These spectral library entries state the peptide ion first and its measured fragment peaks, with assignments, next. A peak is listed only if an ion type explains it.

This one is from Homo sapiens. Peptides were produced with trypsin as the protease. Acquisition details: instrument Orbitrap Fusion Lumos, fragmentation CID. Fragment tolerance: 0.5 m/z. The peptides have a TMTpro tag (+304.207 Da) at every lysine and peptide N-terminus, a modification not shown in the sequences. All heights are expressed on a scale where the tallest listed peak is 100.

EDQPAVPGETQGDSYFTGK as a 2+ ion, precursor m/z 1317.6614
451.32 2 y1
508.41 4 y2
549.31 36 b2
550.35 10 b2 isotope
609.52 5 y3
610.51 2 y3 isotope
677.43 27 b3
678.41 9 b3 isotope
817.54 4 a5
845.48 32 b5
846.46 16 b5 isotope
916.54 12 a6
944.54 100 b6
945.51 69 b6 isotope
1006.57 22 y6
1007.56 17 y6 isotope
1121.65 2 y7
1178.62 6 y8
1179.62 6 y8 isotope
1227.64 5 b9
1228.66 5 b9 isotope
1407.76 8 y10
1456.78 3 b11
1628.82 11 b13
1672.83 6 y13-H2O
1673.82 12 y13-NH3
1674.79 5 y13-NH3 isotope
1690.86 85 y13
1958.04 6 y16
Assignment confidence: 0.99

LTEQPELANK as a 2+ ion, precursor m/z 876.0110
390.38 6 a1
418.38 26 b1
451.33 15 y1
519.41 10 b2
547.41 5 y2-H2O
565.39 23 y2
630.42 6 b3-H2O
636.48 26 y3
648.43 59 b3
649.23 10 b3 isotope
748.48 10 a4
749.49 19 y4
776.50 96 b4
777.46 17 b4 isotope
866.98 23 parent-H2O++
974.56 7 a6
975.63 100 y6
976.56 27 y6 isotope
1002.56 18 b6
1003.54 5 b6 isotope
1086.61 14 y7-NH3
1087.64 8 y7-NH3 isotope
1103.64 18 y7
1115.58 22 b7
1116.66 11 b7 isotope
1186.71 22 b8
1187.62 4 b8 isotope
1232.71 10 y8
1233.67 7 y8 isotope
1300.70 17 b9
1301.67 8 b9 isotope
1333.74 39 y9
1334.70 12 y9 isotope
Assignment confidence: 0.99

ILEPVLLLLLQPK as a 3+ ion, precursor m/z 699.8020
451.42 25 y1
452.39 3 y1 isotope
508.40 3 y6++
542.06 36 b7++
548.45 100 y2
549.46 14 y2 isotope
598.47 55 b8++
655.04 52 b9++
676.51 10 y3
677.48 2 y3 isotope
711.53 37 b10++
789.63 5 y4
856.56 2 b5
969.64 3 b6
1082.71 3 b7
Assignment confidence: 0.99